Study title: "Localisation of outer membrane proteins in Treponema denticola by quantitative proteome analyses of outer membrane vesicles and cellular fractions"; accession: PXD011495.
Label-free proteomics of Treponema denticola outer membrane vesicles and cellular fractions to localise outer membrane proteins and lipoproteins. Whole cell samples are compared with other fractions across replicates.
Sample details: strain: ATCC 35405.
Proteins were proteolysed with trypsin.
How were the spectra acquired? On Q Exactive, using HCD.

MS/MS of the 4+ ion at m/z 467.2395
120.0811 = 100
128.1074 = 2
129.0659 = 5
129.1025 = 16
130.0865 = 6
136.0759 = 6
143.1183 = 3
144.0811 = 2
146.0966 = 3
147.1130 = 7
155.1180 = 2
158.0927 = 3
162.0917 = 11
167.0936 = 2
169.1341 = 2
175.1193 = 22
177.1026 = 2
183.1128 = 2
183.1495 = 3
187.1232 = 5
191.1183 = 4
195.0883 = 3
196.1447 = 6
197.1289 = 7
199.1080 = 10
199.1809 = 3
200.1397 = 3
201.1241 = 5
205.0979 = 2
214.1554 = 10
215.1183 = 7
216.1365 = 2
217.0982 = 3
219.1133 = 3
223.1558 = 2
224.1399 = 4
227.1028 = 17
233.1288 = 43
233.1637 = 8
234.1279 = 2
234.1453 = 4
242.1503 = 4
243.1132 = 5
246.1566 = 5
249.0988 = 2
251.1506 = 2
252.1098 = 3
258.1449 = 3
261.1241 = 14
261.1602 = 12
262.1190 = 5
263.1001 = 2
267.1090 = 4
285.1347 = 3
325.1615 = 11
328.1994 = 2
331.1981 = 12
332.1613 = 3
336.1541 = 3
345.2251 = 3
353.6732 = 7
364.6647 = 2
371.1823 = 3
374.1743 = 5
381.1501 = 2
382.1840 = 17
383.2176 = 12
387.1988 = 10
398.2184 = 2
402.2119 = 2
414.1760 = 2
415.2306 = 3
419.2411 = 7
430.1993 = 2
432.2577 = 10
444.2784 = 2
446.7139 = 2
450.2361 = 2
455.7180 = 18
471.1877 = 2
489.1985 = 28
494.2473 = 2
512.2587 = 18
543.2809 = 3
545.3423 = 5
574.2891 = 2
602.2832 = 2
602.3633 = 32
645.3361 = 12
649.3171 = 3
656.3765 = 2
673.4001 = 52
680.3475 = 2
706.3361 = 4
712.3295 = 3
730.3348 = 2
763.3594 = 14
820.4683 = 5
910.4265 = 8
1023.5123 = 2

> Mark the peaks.
mz,ion
175.1193,y1
246.1566,y2
383.2176,y3
512.2587,y4
649.3171,y5
325.1615,y5^2
706.3361,y6
353.6732,y6^2
763.3594,y7
382.1840,y7^2
910.4265,y8
455.7180,y8^2
1023.5123,y9
242.1503,b2
730.3348,b6
158.0927,y1-17
494.2473,y4-18
446.7139,y8-18^2
224.1399,b2-18
450.2361,b4-18
712.3295,b6-18
214.1554,a2
252.1098,internal GGH
262.1190,internal FGG
374.1743,internal PEF
381.1501,internal GGHE
489.1985,internal PEFD
602.2832,internal PEFDI
120.0811,imm(F)

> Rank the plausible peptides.
QIPEFDIIFGGHEHAR [0.99]

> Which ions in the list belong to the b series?
b2 and b6.

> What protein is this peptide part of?
Phosphatase/nucleotidase (TDE_0870, Q73PC9), residues 272 to 287.

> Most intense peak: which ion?
The ion imm(F) accounts for m/z 120.0811: the immonium ion of phenylalanine.